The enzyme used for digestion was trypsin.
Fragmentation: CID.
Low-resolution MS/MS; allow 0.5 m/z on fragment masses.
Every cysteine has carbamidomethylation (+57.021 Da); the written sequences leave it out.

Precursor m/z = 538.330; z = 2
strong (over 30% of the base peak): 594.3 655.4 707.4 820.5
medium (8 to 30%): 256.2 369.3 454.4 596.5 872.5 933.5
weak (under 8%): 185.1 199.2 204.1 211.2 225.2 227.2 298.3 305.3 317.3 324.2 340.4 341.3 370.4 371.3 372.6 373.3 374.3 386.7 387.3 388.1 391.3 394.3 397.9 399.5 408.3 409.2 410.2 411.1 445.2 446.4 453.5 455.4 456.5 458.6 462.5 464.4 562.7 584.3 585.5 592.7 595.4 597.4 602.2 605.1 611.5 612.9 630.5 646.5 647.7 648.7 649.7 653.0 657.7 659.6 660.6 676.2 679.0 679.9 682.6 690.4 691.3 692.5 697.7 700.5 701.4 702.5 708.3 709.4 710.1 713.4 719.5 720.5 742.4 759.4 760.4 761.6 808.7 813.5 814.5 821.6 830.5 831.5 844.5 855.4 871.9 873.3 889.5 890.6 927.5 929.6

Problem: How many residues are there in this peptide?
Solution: The peptide is 10 residues long.

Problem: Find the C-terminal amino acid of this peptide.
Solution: Lysine, i.e. K.

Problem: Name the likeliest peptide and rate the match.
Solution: AAILINYLGK [99%]

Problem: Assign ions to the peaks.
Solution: 707.4 y6; 820.5 y7; 594.3 y5; 369.3 b4; 256.2 b3; 596.5 b6; 933.5 y8; 872.5 b8; 454.4 a5; 341.3 a4; 204.1 y2; 759.4 b7; 708.3 y6 isotope; 464.4 b5-H2O; 597.4 b6 isotope; 742.4 b7-NH3; 929.6 b9; 821.6 y7 isotope; 317.3 y3; 760.4 b7 isotope; 595.4 y5 isotope; 370.4 b4 isotope

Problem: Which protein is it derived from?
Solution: Flagellar motor switch protein FliG (B9G79_02455, A0A1Z3N547, Bdellovibrio bacteriovorus), residues 20 to 29 (other genes whose proteins hold it: 1).

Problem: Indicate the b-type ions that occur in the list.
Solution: b3, b4, b6, b7, b8 and b9.

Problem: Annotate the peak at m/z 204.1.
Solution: The signal at m/z 204.1 is annotated y2: the last 2 residues (GK), charge 1+.

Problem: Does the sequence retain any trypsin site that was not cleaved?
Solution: Zero.